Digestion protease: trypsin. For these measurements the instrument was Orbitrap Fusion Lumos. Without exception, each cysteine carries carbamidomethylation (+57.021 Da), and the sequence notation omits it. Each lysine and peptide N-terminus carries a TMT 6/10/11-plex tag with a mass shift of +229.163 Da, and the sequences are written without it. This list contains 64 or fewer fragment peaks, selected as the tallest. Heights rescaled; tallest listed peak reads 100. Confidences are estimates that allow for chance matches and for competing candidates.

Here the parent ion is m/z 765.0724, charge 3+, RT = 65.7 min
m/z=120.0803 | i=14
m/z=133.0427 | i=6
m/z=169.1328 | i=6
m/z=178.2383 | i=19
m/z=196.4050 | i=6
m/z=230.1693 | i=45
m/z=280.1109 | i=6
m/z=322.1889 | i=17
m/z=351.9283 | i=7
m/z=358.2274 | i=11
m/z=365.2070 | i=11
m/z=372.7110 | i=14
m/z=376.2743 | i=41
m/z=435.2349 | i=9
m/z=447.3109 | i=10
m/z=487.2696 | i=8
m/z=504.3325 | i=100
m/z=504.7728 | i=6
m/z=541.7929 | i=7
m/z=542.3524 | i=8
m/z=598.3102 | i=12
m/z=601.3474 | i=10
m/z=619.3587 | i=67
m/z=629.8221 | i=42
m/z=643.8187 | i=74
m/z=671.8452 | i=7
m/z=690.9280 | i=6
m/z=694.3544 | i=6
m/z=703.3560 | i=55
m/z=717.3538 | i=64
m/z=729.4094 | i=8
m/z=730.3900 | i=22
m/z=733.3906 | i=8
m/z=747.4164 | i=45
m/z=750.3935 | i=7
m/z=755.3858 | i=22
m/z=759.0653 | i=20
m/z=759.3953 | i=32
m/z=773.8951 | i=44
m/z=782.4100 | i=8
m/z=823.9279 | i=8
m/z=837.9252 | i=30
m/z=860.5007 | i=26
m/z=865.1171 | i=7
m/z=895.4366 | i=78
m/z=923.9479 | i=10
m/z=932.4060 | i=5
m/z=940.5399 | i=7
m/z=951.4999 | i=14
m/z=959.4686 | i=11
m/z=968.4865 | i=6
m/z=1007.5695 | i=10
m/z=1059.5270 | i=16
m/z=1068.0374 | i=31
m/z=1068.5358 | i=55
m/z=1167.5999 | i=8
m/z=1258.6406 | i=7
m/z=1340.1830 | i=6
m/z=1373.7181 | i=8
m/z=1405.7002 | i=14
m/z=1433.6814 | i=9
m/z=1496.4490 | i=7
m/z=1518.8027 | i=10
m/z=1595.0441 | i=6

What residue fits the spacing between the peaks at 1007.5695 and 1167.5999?
They sit 160.0304 apart, and that matches cysteine (C) with carbamidomethylation (residue mass 160.0306).

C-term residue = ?
The residue is lysine (K).

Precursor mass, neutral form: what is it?
2292.195 Da, found by subtracting 1.00728 from the m/z and multiplying the difference by 3.

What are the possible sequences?
QEREPVGTCFLQDGAK, 0.99

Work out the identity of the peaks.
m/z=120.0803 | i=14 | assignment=imm. F
m/z=133.0427 | i=6 | assignment=imm. C(cam)
m/z=169.1328 | i=6 | assignment=none
m/z=178.2383 | i=19 | assignment=none
m/z=196.4050 | i=6 | assignment=none
m/z=230.1693 | i=45 | assignment=cleaved tag
m/z=280.1109 | i=6 | assignment=none
m/z=322.1889 | i=17 | assignment=b(3)++
m/z=351.9283 | i=7 | assignment=none
m/z=358.2274 | i=11 | assignment=b(1)
m/z=365.2070 | i=11 | assignment=y(5)-H2O++
m/z=372.7110 | i=14 | assignment=none
m/z=376.2743 | i=41 | assignment=y(1)
m/z=435.2349 | i=9 | assignment=b(5)++
m/z=447.3109 | i=10 | assignment=y(2)
m/z=487.2696 | i=8 | assignment=b(2)
m/z=504.3325 | i=100 | assignment=y(3)
m/z=504.7728 | i=6 | assignment=b(7)-NH3++
m/z=541.7929 | i=7 | assignment=none
m/z=542.3524 | i=8 | assignment=none
m/z=598.3102 | i=12 | assignment=none
m/z=601.3474 | i=10 | assignment=y(4)-H2O
m/z=619.3587 | i=67 | assignment=y(4)
m/z=629.8221 | i=42 | assignment=none
m/z=643.8187 | i=74 | assignment=b(9)++
m/z=671.8452 | i=7 | assignment=none
m/z=690.9280 | i=6 | assignment=none
m/z=694.3544 | i=6 | assignment=none
m/z=703.3560 | i=55 | assignment=none
m/z=717.3538 | i=64 | assignment=b(10)++
m/z=729.4094 | i=8 | assignment=y(5)-H2O
m/z=730.3900 | i=22 | assignment=y(5)-NH3
m/z=733.3906 | i=8 | assignment=none
m/z=747.4164 | i=45 | assignment=y(5)
m/z=750.3935 | i=7 | assignment=none
m/z=755.3858 | i=22 | assignment=b(4)-NH3
m/z=759.0653 | i=20 | assignment=prec-H2O+++
m/z=759.3953 | i=32 | assignment=prec-NH3+++
m/z=773.8951 | i=44 | assignment=b(11)++
m/z=782.4100 | i=8 | assignment=none
m/z=823.9279 | i=8 | assignment=none
m/z=837.9252 | i=30 | assignment=b(12)++
m/z=860.5007 | i=26 | assignment=y(6)
m/z=865.1171 | i=7 | assignment=none
m/z=895.4366 | i=78 | assignment=b(13)++
m/z=923.9479 | i=10 | assignment=b(14)++
m/z=932.4060 | i=5 | assignment=none
m/z=940.5399 | i=7 | assignment=none
m/z=951.4999 | i=14 | assignment=b(6)-NH3
m/z=959.4686 | i=11 | assignment=b(15)++
m/z=968.4865 | i=6 | assignment=y(15)++
m/z=1007.5695 | i=10 | assignment=y(7)
m/z=1059.5270 | i=16 | assignment=none
m/z=1068.0374 | i=31 | assignment=none
m/z=1068.5358 | i=55 | assignment=none
m/z=1167.5999 | i=8 | assignment=y(8)
m/z=1258.6406 | i=7 | assignment=none
m/z=1340.1830 | i=6 | assignment=none
m/z=1373.7181 | i=8 | assignment=none
m/z=1405.7002 | i=14 | assignment=none
m/z=1433.6814 | i=9 | assignment=none
m/z=1496.4490 | i=7 | assignment=none
m/z=1518.8027 | i=10 | assignment=none
m/z=1595.0441 | i=6 | assignment=none

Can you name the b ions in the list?
b1, b2, b3, b5, b9, b10, b11, b12, b13, b14 and b15.

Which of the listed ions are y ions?
y1, y2, y3, y4, y5, y6, y7, y8 and y15.